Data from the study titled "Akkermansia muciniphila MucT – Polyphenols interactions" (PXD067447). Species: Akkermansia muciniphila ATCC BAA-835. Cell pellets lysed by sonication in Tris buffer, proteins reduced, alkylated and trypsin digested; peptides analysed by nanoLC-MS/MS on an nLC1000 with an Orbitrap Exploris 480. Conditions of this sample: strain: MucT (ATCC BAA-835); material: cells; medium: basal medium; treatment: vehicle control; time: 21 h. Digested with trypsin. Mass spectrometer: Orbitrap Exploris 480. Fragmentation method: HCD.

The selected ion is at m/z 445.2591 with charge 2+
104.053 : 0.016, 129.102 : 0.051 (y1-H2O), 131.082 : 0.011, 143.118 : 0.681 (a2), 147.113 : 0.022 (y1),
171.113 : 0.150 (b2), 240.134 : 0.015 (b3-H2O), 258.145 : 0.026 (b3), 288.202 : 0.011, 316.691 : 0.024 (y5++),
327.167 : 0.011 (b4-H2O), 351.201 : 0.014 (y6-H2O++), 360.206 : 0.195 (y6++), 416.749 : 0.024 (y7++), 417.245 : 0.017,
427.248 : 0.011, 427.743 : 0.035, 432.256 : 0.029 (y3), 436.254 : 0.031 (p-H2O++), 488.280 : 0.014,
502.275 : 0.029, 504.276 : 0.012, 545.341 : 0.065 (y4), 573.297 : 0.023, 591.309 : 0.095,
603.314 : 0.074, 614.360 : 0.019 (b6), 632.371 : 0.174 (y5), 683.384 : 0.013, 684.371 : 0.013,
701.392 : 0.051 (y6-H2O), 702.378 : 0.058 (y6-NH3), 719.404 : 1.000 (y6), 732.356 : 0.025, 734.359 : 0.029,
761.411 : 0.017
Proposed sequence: GISSLREK (99%)
PTMs: none
Chemical formula: C37H68N12O13
Calculated monoisotopic mass: 888.5029 Da
Precursor mass error: +0.9 ppm
Bonds covered: 7 of 7
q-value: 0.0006
Precursor neutral mass: 888.504 Da
Order taken from the database: none